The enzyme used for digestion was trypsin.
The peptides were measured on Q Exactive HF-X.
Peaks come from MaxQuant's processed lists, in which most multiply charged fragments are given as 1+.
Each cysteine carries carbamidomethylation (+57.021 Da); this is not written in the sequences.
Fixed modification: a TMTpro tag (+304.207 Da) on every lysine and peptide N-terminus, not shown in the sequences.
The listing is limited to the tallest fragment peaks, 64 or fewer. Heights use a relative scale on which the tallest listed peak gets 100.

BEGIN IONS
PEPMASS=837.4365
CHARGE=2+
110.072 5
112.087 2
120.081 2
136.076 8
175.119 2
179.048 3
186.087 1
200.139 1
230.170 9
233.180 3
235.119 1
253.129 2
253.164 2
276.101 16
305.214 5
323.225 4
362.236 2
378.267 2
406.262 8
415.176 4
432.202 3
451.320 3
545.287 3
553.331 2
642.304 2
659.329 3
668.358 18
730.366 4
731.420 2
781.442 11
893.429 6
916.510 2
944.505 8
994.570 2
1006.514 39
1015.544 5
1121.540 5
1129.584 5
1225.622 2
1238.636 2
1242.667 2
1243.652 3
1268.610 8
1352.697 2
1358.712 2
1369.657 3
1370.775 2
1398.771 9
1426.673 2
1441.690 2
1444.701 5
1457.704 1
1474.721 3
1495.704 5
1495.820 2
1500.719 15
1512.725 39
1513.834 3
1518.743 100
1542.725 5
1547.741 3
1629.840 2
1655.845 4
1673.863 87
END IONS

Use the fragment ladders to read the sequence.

The 2+ precursor at m/z 837.4365 corresponds to a neutral mass of 1672.858 Da.

y ladder from the C-terminus, baseline water + proton = 19.018:
y1 179.048: +160.030 = C(+57.02)
y2 276.101: +97.053 = P
y3 432.202: +156.101 = R
y4 545.287: +113.085 = L/I
y5 659.329: +114.042 = N
y6 730.366: +71.037 = A
y7 893.429: +163.063 = Y
y8 1006.514: +113.085 = L/I
y9 1121.540: +115.026 = D
y10 1268.610: +147.070 = F
MH+ exceeds the last y ion by 405.26, corresponding to T with the terminal +304.21

The b series goes from the N-terminus, and its starting value is a proton (1.007):
b1 406.262: +405.255 = T with the terminal +304.21
b2 553.331: +147.069 = F
b3 668.358: +115.027 = D
b4 781.442: +113.084 = L/I
b5 944.505: +163.063 = Y
b6 1015.544: +71.039 = A
b7 1129.584: +114.040 = N
b8 1242.667: +113.083 = L/I
b9 1398.771: +156.104 = R
b10 1495.820: +97.049 = P
Mass difference, last b ion to MH+ minus H2O: 160.04 = C(+57.02)

The peptide that matches is TFDLYANIRPC, with a calculated mass of 1672.857 Da. These steps cannot tell L from I.

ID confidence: very strong, 99%
Fragment matches:
1673.863	p
1006.514	y8
668.358	b3
276.101	y2
781.442	b4
1398.771	b9
136.076	imm Y
1268.610	y10
406.262	b1
944.505	b5
893.429	y7
305.214	cleaved tag
1129.584	b7
1015.544	b6
1121.540	y9
730.366	y6
415.176	y3-NH3
545.287	y4
179.048	y1
432.202	y3
659.329	y5
1370.775	a9
378.267	a1
642.304	y5-NH3
120.081	imm F
553.331	b2
916.510	a5
112.087	imm R-NH3
1495.820	b10
1242.667	b8